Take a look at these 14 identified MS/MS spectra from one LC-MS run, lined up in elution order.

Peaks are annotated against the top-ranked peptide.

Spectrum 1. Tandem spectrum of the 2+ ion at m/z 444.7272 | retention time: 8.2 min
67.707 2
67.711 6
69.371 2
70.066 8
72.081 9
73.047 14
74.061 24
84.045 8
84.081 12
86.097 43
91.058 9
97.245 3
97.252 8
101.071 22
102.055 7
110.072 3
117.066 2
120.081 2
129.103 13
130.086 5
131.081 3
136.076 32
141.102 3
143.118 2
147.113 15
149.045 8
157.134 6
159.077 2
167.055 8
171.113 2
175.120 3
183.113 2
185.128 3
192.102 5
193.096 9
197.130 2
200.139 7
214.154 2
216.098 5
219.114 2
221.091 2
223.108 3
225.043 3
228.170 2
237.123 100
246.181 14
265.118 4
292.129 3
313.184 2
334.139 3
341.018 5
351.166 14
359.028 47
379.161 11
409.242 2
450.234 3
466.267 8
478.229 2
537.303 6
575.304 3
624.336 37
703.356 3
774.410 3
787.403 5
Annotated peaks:
ion	m/z
y1	147.113
y2	246.181
y3	409.242
y4	466.267
y5	537.303
y6	624.336
y7	787.403
b2	265.118
y1-H2O	129.103
y1-NH3	130.086
y2-H2O	228.170
b3-H2O	334.139
a1	74.061
a2	237.123
internal SA-CO	131.081
internal SA	159.077
internal GY-CO	193.096
internal SAG	216.098
internal GY	221.091
internal AGY	292.129
internal YSAG	379.161
imm. V	72.081
imm. K-NH3	84.081
imm. Y	136.076
First choice: TYSAGYVK [firm]
Bond coverage: 7 of 7 | Neutral mass: 887.440 Da | Residues the ladder does not order: none

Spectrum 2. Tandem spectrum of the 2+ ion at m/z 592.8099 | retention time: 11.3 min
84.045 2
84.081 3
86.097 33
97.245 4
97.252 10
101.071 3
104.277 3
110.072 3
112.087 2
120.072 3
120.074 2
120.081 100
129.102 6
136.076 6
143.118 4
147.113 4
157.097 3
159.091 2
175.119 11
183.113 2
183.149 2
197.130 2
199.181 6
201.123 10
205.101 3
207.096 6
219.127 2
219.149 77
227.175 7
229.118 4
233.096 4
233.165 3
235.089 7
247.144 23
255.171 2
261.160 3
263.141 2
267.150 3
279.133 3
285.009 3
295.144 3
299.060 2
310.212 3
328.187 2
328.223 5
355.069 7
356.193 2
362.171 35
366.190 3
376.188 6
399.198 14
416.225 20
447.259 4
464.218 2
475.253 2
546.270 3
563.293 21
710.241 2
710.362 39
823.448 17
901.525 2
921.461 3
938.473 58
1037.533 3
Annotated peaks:
ion	m/z
y1	175.119
y4	416.225
y5	563.293
y6	710.362
y7	823.448
y8	938.473
y9	1037.533
b2	247.144
b3	362.171
b4	475.253
y4-NH3	399.198
y5-NH3	546.270
a2	219.149
a4	447.259
internal DI-CO	201.123
internal DI	229.118
internal IF-CO	233.165
internal IF	261.160
internal FF-CO	267.150
internal FF	295.144
internal VDI	328.187
internal DIF	376.188
imm. L/I	86.097
imm. R-NH3	112.087
imm. F	120.081
First choice: FVDIFFPGSR [firm]
Bond coverage: 7 of 9 | Neutral mass: 1183.605 Da | Residues the ladder does not order: P7-S9

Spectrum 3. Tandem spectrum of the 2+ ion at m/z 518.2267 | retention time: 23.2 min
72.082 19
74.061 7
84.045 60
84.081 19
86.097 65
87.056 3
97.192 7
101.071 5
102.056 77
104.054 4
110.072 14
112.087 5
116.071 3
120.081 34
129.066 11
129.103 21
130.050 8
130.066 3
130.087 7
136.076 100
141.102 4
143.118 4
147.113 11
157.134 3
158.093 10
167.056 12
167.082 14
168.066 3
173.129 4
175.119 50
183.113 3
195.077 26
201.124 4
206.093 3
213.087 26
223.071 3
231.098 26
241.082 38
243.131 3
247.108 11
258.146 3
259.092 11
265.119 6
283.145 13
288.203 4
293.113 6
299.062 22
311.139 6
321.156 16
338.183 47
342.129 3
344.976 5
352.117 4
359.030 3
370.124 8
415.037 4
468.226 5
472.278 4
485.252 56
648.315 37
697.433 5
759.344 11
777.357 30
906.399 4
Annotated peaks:
ion	m/z
y1	175.119
y2	338.183
y3	485.252
y4	648.315
y5	777.357
y6	906.399
b2	259.092
y1-NH3	158.093
y2-NH3	321.156
y3-NH3	468.226
y5-H2O	759.344
b2-H2O	241.082
b3-H2O	370.124
a1	102.056
a2	231.098
internal EY-CO	265.119
internal YF-CO	283.145
internal EY	293.113
internal YF	311.139
imm. E-H2O	84.045
imm. R-NH3	112.087
imm. F	120.081
imm. Y	136.076
First choice: EEEYFYR [firm]
Bond coverage: 6 of 6 | Neutral mass: 1034.439 Da | Residues the ladder does not order: none

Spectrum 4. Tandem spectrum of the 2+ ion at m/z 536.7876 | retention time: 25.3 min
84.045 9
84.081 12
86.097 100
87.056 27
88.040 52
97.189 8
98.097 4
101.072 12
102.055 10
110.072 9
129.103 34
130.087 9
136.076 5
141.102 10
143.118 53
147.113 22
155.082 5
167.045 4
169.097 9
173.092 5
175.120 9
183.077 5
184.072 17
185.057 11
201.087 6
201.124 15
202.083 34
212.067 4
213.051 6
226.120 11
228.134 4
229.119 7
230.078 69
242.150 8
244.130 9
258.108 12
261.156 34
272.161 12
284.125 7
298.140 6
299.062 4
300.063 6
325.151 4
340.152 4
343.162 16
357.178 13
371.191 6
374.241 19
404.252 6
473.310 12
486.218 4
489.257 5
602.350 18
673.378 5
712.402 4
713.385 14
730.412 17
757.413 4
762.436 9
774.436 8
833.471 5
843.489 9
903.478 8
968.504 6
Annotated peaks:
ion	m/z
y1	147.113
y2	261.156
y3	374.241
y4	473.310
y5	602.350
y6	730.412
y7	843.489
b2	230.078
b3	343.162
y1-H2O	129.103
y1-NH3	130.087
y2-NH3	244.130
y6-H2O	712.402
y6-NH3	713.385
b2-H2O	212.067
b2-NH3	213.051
b3-H2O	325.151
a1	87.056
a2	202.083
internal DI-CO	201.124
internal LN	228.134
internal DI	229.119
internal IQ	242.150
internal QE	258.108
internal DIQ	357.178
internal IQE	371.191
internal DIQE	486.218
imm. E-H2O	84.045
imm. K-NH3	84.081
imm. L/I	86.097
imm. D	88.040
imm. Q	101.072
imm. E	102.055
First choice: NDIQEVLNK [firm]
Bond coverage: 7 of 8 | Neutral mass: 1071.561 Da | Residues the ladder does not order: N1-D2

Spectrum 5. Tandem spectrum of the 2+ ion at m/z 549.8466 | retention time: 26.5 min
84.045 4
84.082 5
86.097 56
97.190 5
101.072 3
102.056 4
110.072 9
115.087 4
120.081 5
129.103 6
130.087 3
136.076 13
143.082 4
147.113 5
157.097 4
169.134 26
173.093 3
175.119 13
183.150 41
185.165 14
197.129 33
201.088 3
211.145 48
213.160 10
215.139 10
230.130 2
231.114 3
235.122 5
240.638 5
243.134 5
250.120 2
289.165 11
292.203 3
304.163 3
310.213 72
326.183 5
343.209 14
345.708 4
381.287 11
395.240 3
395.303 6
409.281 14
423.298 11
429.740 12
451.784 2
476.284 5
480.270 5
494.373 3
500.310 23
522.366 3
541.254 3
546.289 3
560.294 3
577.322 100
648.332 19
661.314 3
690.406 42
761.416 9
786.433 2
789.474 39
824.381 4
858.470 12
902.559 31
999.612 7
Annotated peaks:
ion	m/z
y1	175.119
y3	343.209
y4	480.270
y5	577.322
y5 2+	289.165
y6	690.406
y6 2+	345.708
y7	789.474
y7 2+	395.240
y8	902.559
y8 2+	451.784
y9	999.612
y9 2+	500.310
b2	197.129
b3	310.213
b4	409.281
b5	522.366
y3-NH3	326.183
y5-NH3	560.294
b3-H2O	292.203
a2	169.134
a4	381.287
a5	494.373
internal PL-CO	183.150
internal LV-CO	185.165
internal PL	211.145
internal LV	213.160
internal PLVL	423.298
imm. L/I	86.097
imm. H	110.072
First choice: VPLVLPHPAR [firm]
Bond coverage: 8 of 9 | Neutral mass: 1097.679 Da | Residues the ladder does not order: P8-A9

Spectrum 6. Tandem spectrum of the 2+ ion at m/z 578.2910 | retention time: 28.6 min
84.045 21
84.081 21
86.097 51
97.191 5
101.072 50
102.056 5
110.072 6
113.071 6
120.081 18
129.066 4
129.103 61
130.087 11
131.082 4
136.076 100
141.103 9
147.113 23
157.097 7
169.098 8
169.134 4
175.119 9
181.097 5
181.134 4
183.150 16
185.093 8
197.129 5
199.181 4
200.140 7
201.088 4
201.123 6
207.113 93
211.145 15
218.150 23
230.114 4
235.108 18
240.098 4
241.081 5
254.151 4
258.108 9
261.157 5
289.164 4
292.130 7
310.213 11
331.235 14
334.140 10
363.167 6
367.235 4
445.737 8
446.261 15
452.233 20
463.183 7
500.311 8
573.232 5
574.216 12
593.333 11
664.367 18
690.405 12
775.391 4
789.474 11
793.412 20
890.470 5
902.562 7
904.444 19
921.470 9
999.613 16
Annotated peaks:
ion	m/z
y1	147.113
y2	218.150
y3	331.235
y4	446.261
y5	593.333
y6	664.367
y7	793.412
y8	921.470
b2	235.108
b3	363.167
y1-H2O	129.103
y1-NH3	130.087
y2-H2O	200.140
y2-NH3	201.123
y8-NH3	904.444
y8-H2O 2+	452.233
a2	207.113
internal EA	201.088
internal QE-CO	230.114
internal QE-H2O	240.098
internal QE	258.108
internal YQ	292.130
internal AFD	334.140
internal EAFD	463.183
imm. E-H2O	84.045
imm. K-NH3	84.081
imm. L/I	86.097
imm. Q	101.072
imm. E	102.056
imm. F	120.081
imm. Y	136.076
First choice: AYQEAFDIAK [firm]
Bond coverage: 8 of 9 | Neutral mass: 1154.567 Da | Residues the ladder does not order: A1-Y2

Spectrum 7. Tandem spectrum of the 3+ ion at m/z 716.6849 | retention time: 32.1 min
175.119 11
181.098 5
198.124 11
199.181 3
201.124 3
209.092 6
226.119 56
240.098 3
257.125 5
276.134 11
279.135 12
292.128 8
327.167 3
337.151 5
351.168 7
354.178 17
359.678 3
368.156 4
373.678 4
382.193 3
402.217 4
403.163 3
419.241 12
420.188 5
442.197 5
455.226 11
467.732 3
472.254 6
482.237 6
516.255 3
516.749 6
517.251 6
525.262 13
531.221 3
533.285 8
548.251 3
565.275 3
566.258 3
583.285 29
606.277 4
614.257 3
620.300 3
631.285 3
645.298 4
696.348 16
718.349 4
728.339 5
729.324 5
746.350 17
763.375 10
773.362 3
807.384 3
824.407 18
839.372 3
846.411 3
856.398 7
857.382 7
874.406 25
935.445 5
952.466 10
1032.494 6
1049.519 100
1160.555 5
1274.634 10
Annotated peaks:
ion	m/z
y1	175.119
y3	419.241
y4	533.285
y5	696.348
y6	824.407
y7	952.466
y8	1049.519
y8 2+	525.262
y10	1274.634
b3	327.167
b4	455.226
b5	583.285
b6	746.350
b7	874.406
y3-NH3	402.217
y4-NH3	516.255
y6-NH3	807.384
y7-NH3	935.445
y8-NH3	1032.494
y8-NH3 2+	516.749
y9-NH3	1160.555
b2-H2O	181.098
b5-H2O	565.275
b5-NH3	566.258
b6-H2O	728.339
b6-NH3	729.324
b7-H2O	856.398
b7-NH3	857.382
a6	718.349
a7	846.411
internal PQ-CO	198.124
internal PQ	226.119
internal QQ	257.125
internal QY	292.128
internal PQQ	354.178
internal QQY	420.188
internal PQQQ	482.237
internal QQQY	548.251
internal PQQYN	631.285
internal PQQQY	645.298
internal PQQQYQ	773.362
y8-NH3 2+ isotope	517.251
First choice: TPQQQYQPQPQQYNPFR [firm]
Bond coverage: 12 of 16 | Neutral mass: 2147.033 Da | Residues the ladder does not order: T1-Q3, P8-Q9, P15-F16

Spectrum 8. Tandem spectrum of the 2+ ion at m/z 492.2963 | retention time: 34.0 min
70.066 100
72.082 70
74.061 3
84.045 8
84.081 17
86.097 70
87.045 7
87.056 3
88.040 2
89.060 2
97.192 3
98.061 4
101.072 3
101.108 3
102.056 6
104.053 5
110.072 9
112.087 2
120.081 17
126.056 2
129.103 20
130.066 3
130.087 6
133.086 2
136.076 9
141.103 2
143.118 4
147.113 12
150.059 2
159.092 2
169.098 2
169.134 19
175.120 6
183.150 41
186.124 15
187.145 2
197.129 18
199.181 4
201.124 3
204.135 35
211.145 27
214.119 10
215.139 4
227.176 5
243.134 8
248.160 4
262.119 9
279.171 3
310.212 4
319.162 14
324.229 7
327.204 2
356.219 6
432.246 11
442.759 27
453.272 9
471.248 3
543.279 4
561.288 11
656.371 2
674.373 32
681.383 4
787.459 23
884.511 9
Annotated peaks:
ion	m/z
y1	147.113
y2	204.135
y3	319.162
y4	432.246
y5	561.288
y6	674.373
y7	787.459
y8	884.511
y8 2+	442.759
b2	197.129
b3	310.212
y1-H2O	129.103
y1-NH3	130.087
y2-H2O	186.124
y5-H2O	543.279
a2	169.134
internal PL-CO	183.150
internal LL-CO	199.181
internal PL	211.145
internal LE-CO	215.139
internal LL	227.176
internal LE	243.134
internal PLL	324.229
internal LLE	356.219
internal PLLE	453.272
internal LEID	471.248
internal PLLEID	681.383
imm. P	70.066
imm. V	72.082
imm. E-H2O	84.045
imm. K-NH3	84.081
imm. L/I	86.097
imm. D	88.040
imm. K	101.108
imm. E	102.056
First choice: VPLLEIDGK [firm]
Bond coverage: 8 of 8 | Neutral mass: 982.578 Da | Residues the ladder does not order: none

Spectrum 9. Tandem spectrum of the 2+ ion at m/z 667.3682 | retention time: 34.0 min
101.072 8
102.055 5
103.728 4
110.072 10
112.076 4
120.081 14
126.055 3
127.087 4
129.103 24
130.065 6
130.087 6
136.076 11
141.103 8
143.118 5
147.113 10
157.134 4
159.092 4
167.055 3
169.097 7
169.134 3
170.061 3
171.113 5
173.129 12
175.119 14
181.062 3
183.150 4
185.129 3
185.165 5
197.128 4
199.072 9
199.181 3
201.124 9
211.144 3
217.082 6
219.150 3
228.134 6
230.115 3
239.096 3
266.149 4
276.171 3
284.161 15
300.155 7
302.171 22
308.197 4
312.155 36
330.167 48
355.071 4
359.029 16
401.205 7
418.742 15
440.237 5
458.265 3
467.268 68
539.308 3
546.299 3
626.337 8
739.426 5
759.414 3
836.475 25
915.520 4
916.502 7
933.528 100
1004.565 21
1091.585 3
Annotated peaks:
ion	m/z
y1	175.119
y4	440.237
y5	539.308
y6	626.337
y7	739.426
y8	836.475
y8 2+	418.742
y9	933.528
y9 2+	467.268
y10	1004.565
b2	217.082
b3	330.167
b4	401.205
y9-H2O	915.520
y9-NH3	916.502
y9-H2O 2+	458.265
b2-H2O	199.072
b3-H2O	312.155
a1	102.055
a3	302.171
internal AP-CO	141.103
internal VA-CO	143.118
internal IA-CO	157.134
internal AP	169.097
internal VA	171.113
internal SI-CO	173.129
internal PL-CO	183.150
internal IA	185.129
internal SI	201.124
internal PL	211.144
internal VAG	228.134
internal APP	266.149
internal PPL	308.197
imm. H	110.072
First choice: [Acetyl]-SSIAPPLSVAGHR [firm]
Bond coverage: 9 of 12 | Neutral mass: 1332.722 Da | Residues the ladder does not order: S1-S2, A10-H12

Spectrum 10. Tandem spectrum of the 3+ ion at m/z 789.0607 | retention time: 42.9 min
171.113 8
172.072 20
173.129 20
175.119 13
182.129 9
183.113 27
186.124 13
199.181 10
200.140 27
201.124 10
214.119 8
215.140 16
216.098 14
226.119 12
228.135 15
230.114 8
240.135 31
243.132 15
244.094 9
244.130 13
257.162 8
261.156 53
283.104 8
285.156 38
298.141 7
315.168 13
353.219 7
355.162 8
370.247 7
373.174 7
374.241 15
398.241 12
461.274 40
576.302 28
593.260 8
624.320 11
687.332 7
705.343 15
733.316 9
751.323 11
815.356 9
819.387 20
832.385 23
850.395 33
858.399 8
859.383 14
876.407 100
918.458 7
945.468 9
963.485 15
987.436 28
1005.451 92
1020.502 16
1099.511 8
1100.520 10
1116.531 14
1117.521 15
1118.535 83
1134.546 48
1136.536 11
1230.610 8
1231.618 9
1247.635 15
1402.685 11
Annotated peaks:
ion	m/z
y2	261.156
y3	374.241
y4	461.274
y5	576.302
y6	705.343
y7	819.387
y8	876.407
y9	1005.451
y10	1118.535
y11	1231.618
y13	1402.685
b3	373.174
b6	751.323
b7	850.395
b8	963.485
b9	1020.502
b10	1134.546
b11	1247.635
b11 2+	624.320
y2-NH3	244.130
y6-H2O	687.332
y8-H2O	858.399
y8-NH3	859.383
y9-H2O	987.436
y10-H2O	1100.520
b2-H2O	240.135
b3-H2O	355.162
b6-H2O	733.316
b7-H2O	832.385
b8-H2O	945.468
b10-H2O	1116.531
b10-NH3	1117.521
b11-NH3	1230.610
internal LG	171.113
internal GN	172.072
internal SI-CO	173.129
internal SI-H2O	183.113
internal NV-CO	186.124
internal NI-CO	200.140
internal SI	201.124
internal NV	214.119
internal LE-CO	215.140
internal TN	216.098
internal NI	228.135
internal LE	243.132
internal NE	244.094
internal LGN	285.156
internal TNV	315.168
internal LGNI	398.241
First choice: EKDYTNVLGNILEGNEDSINK [firm]
Bond coverage: 15 of 20 | Neutral mass: 2364.160 Da | Residues the ladder does not order: E1-D3, Y4-N6, N20-K21

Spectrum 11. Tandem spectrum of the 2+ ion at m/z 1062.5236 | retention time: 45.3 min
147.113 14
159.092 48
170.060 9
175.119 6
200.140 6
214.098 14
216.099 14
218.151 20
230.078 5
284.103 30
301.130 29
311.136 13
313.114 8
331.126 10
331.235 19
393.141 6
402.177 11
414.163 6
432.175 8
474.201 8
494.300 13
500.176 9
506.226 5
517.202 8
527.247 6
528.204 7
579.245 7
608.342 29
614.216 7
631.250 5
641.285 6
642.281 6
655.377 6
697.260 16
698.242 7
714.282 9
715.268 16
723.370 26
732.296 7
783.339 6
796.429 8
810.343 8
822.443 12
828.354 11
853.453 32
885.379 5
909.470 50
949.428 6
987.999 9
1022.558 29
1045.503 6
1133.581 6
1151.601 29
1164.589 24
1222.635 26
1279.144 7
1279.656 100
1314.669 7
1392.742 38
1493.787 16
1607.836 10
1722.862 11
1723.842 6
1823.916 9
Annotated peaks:
ion	m/z
y1	147.113
y2	218.151
y3	331.235
y4	494.300
y5	608.342
y6	723.370
y7	822.443
y8	909.470
y9	1022.558
y10	1151.601
y11	1222.635
y12	1279.656
y13	1392.742
y14	1493.787
y15	1607.836
y16	1722.862
y17	1823.916
b2	301.130
b3	402.177
b4	517.202
b5	631.250
b6	732.296
y2-H2O	200.140
y10-H2O	1133.581
b2-NH3	284.103
b4-NH3	500.176
b5-NH3	614.216
b6-H2O	714.282
b6-NH3	715.268
b7-NH3	828.354
b8-NH3	885.379
internal NT	216.099
internal DN	230.078
internal NTD-H2O	313.114
internal NTD	331.126
internal DNY	393.141
internal TDNT	432.175
internal DNYL	506.226
imm. W	159.092
First choice: WNTDNTLGAEISVDNYLAK [firm]
Bond coverage: 17 of 18 | Neutral mass: 2123.033 Da | Residues the ladder does not order: W1-N2

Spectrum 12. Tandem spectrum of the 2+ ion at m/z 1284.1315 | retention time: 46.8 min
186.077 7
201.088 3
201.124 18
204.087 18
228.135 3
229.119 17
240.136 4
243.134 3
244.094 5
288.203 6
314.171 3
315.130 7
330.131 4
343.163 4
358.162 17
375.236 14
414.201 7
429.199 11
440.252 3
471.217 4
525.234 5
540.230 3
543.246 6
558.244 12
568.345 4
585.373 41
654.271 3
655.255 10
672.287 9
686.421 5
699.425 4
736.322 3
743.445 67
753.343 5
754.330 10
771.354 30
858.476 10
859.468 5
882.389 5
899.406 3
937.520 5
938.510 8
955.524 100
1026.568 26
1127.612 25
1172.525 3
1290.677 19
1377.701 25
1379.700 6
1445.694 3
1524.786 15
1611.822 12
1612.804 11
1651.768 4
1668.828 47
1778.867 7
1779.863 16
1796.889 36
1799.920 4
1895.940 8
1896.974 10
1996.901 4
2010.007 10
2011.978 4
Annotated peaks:
ion	m/z
y2	288.203
y3	375.236
y5	585.373
y6	686.421
y7	743.445
y8	858.476
y9	955.524
y10	1026.568
y11	1127.612
y12	1290.677
y13	1377.701
y14	1524.786
y15	1611.822
y16	1668.828
y17	1796.889
y18	1895.940
y19	2010.007
b2	229.119
b3	358.162
b4	429.199
b5	558.244
b6	672.287
b7	771.354
b8	899.406
y5-NH3	568.345
y9-H2O	937.520
y9-NH3	938.510
y17-H2O	1778.867
y17-NH3	1779.863
b5-H2O	540.230
b6-H2O	654.271
b6-NH3	655.255
b7-H2O	753.343
b7-NH3	754.330
b8-NH3	882.389
b11-H2O	1172.525
a2	201.124
internal EA	201.088
internal VQ	228.135
internal LE	243.134
internal EN	244.094
internal LEA	314.171
internal AEN	315.130
internal EAE	330.131
internal ENV	343.163
internal AENV	414.201
First choice: DLEAENVQGSFSYTAPDGTPISLR [firm]
Bond coverage: 20 of 23 | Neutral mass: 2566.248 Da | Residues the ladder does not order: D1-L2, P20-I21, L23-R24

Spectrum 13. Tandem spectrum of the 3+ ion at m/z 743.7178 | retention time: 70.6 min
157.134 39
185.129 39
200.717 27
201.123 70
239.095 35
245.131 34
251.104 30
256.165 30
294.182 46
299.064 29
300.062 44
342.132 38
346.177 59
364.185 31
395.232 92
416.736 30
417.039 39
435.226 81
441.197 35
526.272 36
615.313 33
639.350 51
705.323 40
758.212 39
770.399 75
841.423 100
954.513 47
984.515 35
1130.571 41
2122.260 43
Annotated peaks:
ion	m/z
y2	294.182
y3	395.232
y4	526.272
y5	639.350
y6	770.399
y8	954.513
b2	251.104
b3	364.185
b4	435.226
b3-H2O	346.177
internal LA-CO	157.134
internal LA	185.129
internal SL	201.123
internal MI	245.131
internal ALA	256.165
internal PDE	342.132
internal PDEV	441.197
First choice: YSLAISPDEVEALAMIMTFK [firm]
Bond coverage: 9 of 19 | Neutral mass: 2228.132 Da | Residues the ladder does not order: Y1-S2, I5-A12, L13-A14, F19-K20

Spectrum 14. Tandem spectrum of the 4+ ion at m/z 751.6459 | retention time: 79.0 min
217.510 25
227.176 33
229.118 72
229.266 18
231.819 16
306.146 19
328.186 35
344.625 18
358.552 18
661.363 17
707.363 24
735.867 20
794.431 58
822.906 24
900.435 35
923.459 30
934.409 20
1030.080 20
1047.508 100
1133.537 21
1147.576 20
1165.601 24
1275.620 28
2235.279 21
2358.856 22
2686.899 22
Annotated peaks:
ion	m/z
y7	794.431
y8	923.459
y10	1165.601
y12 2+	707.363
y13 2+	735.867
y15 2+	822.906
b2	229.118
b3	328.186
y10-H2O	1147.576
internal LL	227.176
internal GFT	306.146
First choice: DLVMLLFETALLSSGFTLEEPQVHASR [good]
Bond coverage: 8 of 26 | Neutral mass: 3002.554 Da | Residues the ladder does not order: D1-L2, M4-L12, F16-T17, L18-E19, P21-R27

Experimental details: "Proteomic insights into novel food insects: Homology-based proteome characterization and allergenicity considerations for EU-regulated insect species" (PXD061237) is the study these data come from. Sample conditions: material: dried whole insect powder. Digestion of the proteins employed trypsin. The spectra were recorded on Q Exactive HF.